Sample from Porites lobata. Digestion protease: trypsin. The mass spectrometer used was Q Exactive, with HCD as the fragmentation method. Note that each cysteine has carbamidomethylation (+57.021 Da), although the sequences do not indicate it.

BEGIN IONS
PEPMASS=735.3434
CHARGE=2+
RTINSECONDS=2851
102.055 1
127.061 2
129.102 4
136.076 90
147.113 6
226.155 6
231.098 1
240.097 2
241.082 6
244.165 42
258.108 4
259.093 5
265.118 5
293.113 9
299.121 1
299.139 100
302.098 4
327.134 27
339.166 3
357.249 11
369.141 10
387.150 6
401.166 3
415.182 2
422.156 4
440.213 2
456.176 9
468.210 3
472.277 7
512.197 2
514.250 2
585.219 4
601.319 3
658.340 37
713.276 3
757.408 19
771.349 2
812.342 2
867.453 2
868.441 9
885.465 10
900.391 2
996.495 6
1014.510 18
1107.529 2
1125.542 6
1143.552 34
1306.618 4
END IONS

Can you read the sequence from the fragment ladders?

The uncharged mass of the precursor at m/z 735.3434 (2+) is 1468.672 Da.

y series, read from the C-terminus, starting from water plus a proton (19.018):
y1 147.113: +128.095 = K
y2 244.165: +97.052 = P
y3 357.249: +113.084 = L/I
y4 472.277: +115.028 = D
y5 601.319: +129.042 = E
y6 658.340: +57.021 = G
y7 757.408: +99.068 = V
y8 885.465: +128.057 = Q
y9 1014.510: +129.045 = E
y10 1143.552: +129.042 = E
y11 1306.618: +163.066 = Y
Spacing between the final y ion and MH+: 163.06 = Y

With a proton (1.007) as the starting point, the b ladder from the N-terminus reads:
b2 327.134: +326.127 = tentatively Y + Y
b3 456.176: +129.042 = E
b4 585.219: +129.043 = E
b5 713.276: +128.057 = Q
b6 812.342: +99.066 = V

The matching sequence is YYEEQVGEDLPK, which has a calculated mass of 1468.672 Da. Caveat: nothing in these steps tells L from I.

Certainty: 0.99
Ions assigned:
- immonium E, 102.055
- y1-H2O, 129.102
- immonium Y, 136.076
- y1, 147.113
- y2-H2O, 226.155
- int EE-CO, 231.098
- int EQ-H2O, 240.097
- int EE-H2O, 241.082
- y2, 244.165
- int EQ, 258.108
- int EE, 259.093
- int YE-CO, 265.118
- int YE, 293.113
- a2, 299.139
- int GED, 302.098
- b2, 327.134
- y3, 357.249
- int EEQ-H2O, 369.141
- int EEQ, 387.150
- int VGED, 401.166
- int GEDL, 415.182
- int YEE, 422.156
- b3, 456.176
- y4, 472.277
- b4, 585.219
- y5, 601.319
- y6, 658.340
- b5, 713.276
- y7, 757.408
- b6, 812.342
- y8-H2O, 867.453
- y8-NH3, 868.441
- y8, 885.465
- y9-H2O, 996.495
- y9, 1014.510
- y10-H2O, 1125.542
- y10, 1143.552
- y11, 1306.618